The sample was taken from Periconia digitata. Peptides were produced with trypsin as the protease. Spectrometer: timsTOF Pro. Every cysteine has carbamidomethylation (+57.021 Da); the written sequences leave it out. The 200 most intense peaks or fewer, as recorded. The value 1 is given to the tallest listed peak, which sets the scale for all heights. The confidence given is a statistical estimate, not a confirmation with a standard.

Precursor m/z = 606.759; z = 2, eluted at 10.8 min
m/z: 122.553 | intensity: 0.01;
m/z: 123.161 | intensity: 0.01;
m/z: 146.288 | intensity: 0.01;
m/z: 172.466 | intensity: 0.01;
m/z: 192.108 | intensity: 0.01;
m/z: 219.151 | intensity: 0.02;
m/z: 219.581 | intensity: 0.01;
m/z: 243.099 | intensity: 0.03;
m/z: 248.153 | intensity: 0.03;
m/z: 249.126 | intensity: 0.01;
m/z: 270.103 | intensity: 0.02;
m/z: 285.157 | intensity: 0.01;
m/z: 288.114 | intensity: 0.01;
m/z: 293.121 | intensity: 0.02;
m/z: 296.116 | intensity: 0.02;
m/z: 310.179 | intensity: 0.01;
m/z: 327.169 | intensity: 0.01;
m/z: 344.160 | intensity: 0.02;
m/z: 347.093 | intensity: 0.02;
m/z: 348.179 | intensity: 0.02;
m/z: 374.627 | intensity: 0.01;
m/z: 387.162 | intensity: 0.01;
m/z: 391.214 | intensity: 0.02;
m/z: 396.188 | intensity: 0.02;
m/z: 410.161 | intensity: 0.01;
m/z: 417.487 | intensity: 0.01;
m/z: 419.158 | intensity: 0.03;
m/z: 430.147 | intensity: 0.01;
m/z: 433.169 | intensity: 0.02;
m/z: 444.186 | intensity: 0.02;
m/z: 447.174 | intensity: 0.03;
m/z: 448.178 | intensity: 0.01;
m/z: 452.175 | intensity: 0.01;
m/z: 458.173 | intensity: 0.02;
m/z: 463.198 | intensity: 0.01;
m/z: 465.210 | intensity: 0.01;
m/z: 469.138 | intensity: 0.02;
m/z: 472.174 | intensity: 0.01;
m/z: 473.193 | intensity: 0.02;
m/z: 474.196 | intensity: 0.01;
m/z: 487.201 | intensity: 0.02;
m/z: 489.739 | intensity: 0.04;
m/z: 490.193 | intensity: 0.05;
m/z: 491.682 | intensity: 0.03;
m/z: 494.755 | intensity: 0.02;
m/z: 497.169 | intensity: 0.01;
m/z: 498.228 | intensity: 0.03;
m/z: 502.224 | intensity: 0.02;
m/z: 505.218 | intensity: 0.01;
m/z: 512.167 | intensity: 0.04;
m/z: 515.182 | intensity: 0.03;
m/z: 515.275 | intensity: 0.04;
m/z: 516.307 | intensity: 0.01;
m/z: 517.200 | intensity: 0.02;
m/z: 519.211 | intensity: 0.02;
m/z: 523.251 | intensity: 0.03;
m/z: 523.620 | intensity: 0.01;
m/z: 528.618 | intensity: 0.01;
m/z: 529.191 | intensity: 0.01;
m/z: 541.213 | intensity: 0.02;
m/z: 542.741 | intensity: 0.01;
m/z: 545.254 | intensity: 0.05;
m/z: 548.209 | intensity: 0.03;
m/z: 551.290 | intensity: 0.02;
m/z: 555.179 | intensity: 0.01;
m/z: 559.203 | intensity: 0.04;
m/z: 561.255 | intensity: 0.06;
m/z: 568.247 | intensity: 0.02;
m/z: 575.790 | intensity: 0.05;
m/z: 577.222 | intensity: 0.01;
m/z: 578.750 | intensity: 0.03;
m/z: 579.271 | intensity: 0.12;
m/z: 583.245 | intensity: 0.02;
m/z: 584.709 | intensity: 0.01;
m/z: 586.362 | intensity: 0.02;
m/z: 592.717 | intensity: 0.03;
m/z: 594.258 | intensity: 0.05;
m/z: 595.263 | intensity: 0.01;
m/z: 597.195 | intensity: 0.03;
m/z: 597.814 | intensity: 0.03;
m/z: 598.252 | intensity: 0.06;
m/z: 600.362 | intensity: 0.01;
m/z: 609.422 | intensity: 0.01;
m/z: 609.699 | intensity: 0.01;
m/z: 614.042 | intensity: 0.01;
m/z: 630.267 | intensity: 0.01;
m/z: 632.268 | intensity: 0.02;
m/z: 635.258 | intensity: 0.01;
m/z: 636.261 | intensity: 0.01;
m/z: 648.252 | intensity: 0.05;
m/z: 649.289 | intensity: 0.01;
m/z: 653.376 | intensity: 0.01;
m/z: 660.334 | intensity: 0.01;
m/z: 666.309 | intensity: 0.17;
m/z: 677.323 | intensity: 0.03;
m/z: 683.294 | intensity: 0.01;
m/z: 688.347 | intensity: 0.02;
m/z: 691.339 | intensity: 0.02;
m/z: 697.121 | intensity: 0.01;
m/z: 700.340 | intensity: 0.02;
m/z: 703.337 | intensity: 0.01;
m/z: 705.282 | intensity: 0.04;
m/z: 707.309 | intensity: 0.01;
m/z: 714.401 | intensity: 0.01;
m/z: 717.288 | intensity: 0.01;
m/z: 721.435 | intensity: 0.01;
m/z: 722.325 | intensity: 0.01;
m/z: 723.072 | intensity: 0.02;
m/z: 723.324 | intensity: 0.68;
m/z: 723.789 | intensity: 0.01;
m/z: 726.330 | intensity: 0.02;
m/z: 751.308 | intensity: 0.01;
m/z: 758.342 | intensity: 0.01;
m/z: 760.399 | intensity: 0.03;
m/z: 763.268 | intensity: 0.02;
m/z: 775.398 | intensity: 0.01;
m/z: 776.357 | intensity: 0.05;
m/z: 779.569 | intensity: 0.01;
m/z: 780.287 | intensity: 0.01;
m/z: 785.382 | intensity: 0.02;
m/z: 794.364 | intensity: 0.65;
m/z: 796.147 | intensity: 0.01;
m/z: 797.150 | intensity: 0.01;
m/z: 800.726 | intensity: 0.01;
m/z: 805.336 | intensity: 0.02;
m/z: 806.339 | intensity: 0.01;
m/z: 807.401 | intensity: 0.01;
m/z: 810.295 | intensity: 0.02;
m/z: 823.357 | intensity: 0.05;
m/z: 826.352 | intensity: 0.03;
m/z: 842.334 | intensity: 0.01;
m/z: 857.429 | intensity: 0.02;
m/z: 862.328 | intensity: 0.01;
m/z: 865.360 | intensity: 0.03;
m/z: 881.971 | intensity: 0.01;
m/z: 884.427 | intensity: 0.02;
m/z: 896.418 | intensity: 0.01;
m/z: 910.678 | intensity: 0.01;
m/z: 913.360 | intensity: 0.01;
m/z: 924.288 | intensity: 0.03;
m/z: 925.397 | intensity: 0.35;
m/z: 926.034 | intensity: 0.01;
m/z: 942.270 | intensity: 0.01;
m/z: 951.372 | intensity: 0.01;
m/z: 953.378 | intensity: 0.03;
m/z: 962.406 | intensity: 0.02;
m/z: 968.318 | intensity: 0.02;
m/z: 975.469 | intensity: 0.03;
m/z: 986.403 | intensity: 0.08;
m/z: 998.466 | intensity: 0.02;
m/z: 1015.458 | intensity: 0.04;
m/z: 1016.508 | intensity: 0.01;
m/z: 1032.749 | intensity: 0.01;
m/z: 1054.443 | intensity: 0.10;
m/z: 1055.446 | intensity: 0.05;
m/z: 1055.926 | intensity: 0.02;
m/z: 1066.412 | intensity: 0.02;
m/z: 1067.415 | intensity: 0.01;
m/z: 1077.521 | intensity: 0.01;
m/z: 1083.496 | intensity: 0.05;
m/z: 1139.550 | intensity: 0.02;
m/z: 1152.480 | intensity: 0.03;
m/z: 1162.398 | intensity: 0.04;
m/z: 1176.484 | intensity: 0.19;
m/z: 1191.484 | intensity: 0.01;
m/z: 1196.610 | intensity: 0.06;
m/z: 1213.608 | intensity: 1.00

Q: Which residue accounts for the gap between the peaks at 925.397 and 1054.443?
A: Peak-to-peak difference 129.046; matches glutamate (E), residue mass 129.043.

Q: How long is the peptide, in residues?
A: Peptide length = 12 residues.

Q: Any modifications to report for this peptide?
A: No, nothing to report.

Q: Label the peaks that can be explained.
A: 723.324 -> y7, 794.364 -> y8, 925.397 -> y9, 666.309 -> y6, 579.271 -> y5, 1054.443 -> y10, 598.252 -> prec-NH3 2+, 561.255 -> y5-H2O, 490.193 -> b5, 776.357 -> y8-H2O, 1055.446 -> y10 M+1, 419.158 -> b4, 1066.412 -> b11, 270.103 -> b3-H2O, 519.211 -> y10-NH3 2+, 433.169 -> int(TEMA), 505.218 -> y4-NH3, 288.114 -> b3, 951.372 -> b10, 1067.415 -> b11 M+1, 472.174 -> b5-H2O, 463.198 -> y9 2+, 649.289 -> y6-NH3

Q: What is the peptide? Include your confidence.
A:
#1 GTEMAGSGPYDK 0.99

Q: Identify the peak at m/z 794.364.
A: m/z 794.364, ion y8, the last 8 residues (AGSGPYDK), charge 1+.

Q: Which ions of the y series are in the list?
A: y5, y6, y7, y8, y9 and y10.

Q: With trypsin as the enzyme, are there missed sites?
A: None.